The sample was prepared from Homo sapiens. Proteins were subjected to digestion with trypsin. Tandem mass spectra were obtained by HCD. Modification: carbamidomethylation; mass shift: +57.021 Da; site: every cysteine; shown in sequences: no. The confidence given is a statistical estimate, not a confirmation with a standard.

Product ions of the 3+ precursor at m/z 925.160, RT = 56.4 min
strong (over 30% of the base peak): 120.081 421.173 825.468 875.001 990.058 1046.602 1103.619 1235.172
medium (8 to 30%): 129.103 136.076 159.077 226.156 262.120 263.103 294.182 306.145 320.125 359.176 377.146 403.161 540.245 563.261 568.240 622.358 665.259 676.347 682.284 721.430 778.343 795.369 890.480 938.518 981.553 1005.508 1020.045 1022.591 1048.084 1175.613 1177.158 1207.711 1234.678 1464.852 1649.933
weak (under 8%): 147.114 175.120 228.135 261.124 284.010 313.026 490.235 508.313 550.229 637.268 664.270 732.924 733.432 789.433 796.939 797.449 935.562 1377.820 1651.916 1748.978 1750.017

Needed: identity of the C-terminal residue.
Lysine [K].

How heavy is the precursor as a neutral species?
Mass (neutral) 2772.458 Da, computed as (m/z − 1.00728) × 3.

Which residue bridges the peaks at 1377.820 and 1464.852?
The distance between the peaks is 87.032, which fits the residue mass of serine (S), 87.032.

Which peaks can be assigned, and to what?
y1 +K 147.114
y2 +F 294.182
y4 +TL 508.313
y5 +N 622.358
y6 +V 721.430
y8 +TL 935.562
y9 +S 1022.591
y11 +GK 1207.711
y13 +GL 1377.820
y14 +S 1464.852
y14(2+) 732.924
y16 +GQ 1649.933
y16(2+) 825.468
y17 +V 1748.978
y17(2+) 875.001
y19(2+) +MV 990.058
y20(2+) +I 1046.602
y21(2+) +N 1103.619
y22(2+) +F 1177.158
y23(2+) +D 1234.678
b2 +TG 159.077
b3 +F 306.145
b4 +D 421.173
b5 +F 568.240
b6 +N 682.284
b7 +I 795.369
y1-H2O 129.103
y19-NH3(2+) 981.553
b4-H2O 403.161
b5-H2O 550.229
b6-H2O 664.270
b6-NH3 665.259
b7-NH3 778.343
b23-NH3(2+) 1175.613
a5 540.245
NI internal 228.135
FN internal 262.120
FD internal 263.103
GFD internal 320.125
NIM internal 359.176
DFN internal 377.146
immonium F 120.081
y23(2+) 13C 1235.172

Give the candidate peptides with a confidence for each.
{"TGFDFNIMVVGQSGLGKSTLVNTLFK": "99%"}

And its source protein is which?
Neuronal-specific septin-3 (SEPTIN3, Q9UH03), residues 58 to 83.

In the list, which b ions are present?
b2, b3, b4, b5, b6 and b7.